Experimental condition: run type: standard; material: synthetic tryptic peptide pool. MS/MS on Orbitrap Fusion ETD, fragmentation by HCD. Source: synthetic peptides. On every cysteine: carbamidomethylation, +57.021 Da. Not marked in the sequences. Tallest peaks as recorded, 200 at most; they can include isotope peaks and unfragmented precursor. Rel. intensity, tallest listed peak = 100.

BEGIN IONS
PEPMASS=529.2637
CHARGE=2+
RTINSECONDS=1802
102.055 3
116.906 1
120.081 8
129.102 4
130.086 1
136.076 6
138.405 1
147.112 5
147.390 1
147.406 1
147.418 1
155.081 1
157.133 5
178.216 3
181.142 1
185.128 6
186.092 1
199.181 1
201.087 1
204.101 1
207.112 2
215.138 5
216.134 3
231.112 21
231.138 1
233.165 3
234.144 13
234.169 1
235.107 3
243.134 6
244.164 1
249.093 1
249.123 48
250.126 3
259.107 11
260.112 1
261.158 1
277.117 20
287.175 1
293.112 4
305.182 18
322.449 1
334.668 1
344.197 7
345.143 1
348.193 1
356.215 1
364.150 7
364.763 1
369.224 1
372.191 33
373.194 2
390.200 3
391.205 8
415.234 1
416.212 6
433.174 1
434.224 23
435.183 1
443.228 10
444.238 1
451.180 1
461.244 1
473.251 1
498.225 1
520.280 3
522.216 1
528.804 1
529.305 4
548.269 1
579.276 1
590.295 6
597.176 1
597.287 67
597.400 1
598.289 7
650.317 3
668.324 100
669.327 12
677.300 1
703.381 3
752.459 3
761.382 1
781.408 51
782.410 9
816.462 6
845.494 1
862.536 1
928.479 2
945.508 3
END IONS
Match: EFLAYEASK
Match probability: 0.99
Next best: none
Mods: none | Chemical formula: C49H72N10O16 | Intensity explained: 84% | Peptide ends: one end was not made by the enzyme | Residues the ladder does not order: none
Peaks accounted for: [(668.324, "y6"), (597.287, "y5"), (781.408, "y7"), (249.123, "a2"), (372.191, "b3-H2O"), (434.224, "y4"), (277.117, "b2"), (305.182, "y3"), (234.144, "y2"), (669.327, "y6 M+1"), (259.107, "b2-H2O"), (443.228, "b4-H2O"), (782.410, "y7 M+1"), (120.081, "imm(F)"), (391.205, "y7^2"), (364.150, "internal AYE"), (598.289, "y5 M+1"), (136.076, "imm(Y)"), (416.212, "y4-H2O"), (185.128, "internal LA"), (157.133, "internal LA-CO"), (147.112, "y1"), (293.112, "internal YE"), (129.102, "y1-H2O"), (390.200, "b3"), (235.107, "internal AY"), (250.126, "a2 M+1"), (216.134, "y2-H2O"), (650.317, "y6-H2O"), (233.165, "internal FL-CO"), (102.055, "a1"), (928.479, "y8"), (373.194, "b3-H2O M+1"), (207.112, "internal AY-CO"), (579.276, "y5-H2O"), (451.180, "internal YEAS"), (435.183, "internal AYEA"), (261.158, "internal FL"), (348.193, "internal LAY"), (130.086, "y1-NH3"), (461.244, "b4"), (444.238, "b4-H2O M+1"), (287.175, "y3-H2O"), (260.112, "b2-H2O M+1"), (234.169, "internal FL-CO M+1"), (334.668, "y6^2"), (201.087, "internal EA")]